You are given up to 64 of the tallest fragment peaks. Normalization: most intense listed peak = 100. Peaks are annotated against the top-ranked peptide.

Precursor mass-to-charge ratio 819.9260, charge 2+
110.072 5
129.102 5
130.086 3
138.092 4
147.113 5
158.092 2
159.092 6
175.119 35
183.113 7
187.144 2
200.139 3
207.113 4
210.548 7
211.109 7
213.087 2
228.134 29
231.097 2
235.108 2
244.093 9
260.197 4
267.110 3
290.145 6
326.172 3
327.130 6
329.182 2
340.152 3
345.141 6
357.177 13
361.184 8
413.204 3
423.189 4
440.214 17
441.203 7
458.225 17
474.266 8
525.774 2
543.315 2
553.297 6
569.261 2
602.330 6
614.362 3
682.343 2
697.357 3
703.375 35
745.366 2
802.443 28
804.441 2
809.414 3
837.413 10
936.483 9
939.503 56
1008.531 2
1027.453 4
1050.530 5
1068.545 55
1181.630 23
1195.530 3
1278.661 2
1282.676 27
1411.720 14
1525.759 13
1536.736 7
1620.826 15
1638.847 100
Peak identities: y1 +R = 175.119, y2 +D = 290.145, y3 +A = 361.184, y4 +L = 474.266, y5 +Q = 602.330, y6 +T = 703.375, y7 +V = 802.443, y8 +H = 939.503, y9 +E = 1068.545, y10 +I = 1181.630, y11 +T = 1282.676, y12 +E = 1411.720, y13 +N = 1525.759, b2 +LN = 228.134, b3 +E = 357.177, b4 +T = 458.225, b7 +IEH = 837.413, b8 +V = 936.483, b11 +TQL = 1278.661, y1-NH3 = 158.092, y9-H2O = 1050.530, y9-H2O(2+) = 525.774, y12-H2O(2+) = 697.357, b2-NH3 = 211.109, b3-NH3 = 340.152, b4-H2O = 440.214, b4-NH3 = 441.203, b5-H2O = 553.297, b6-H2O = 682.343, a2 = 200.139, a3 = 329.182, a7 = 809.414, p = 1638.847, internal-ET-H2O = 213.087, internal-ET = 231.097, internal-NE = 244.093, internal-EH = 267.110, internal-NET-H2O = 327.130, internal-NET = 345.141, immonium H = 110.072
Top hit: LNETIEHVTQLADR
Reliability: 0.99
Modifications: none
Theoretical neutral mass: 1637.8373 Da
Share of listed intensity explained: 85%
Cleavages seen: 13 of 13
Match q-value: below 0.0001
Protein: Valine--tRNA ligase (valS, Q05873)
Neutral mass: 1637.837 Da

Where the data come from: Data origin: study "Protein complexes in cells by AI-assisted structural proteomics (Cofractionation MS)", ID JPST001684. Sample species: Bacillus subtilis subsp. subtilis str. 168. Recorded for this sample: strain: 168. Digestion of the proteins employed trypsin. Instrument | Q Exactive.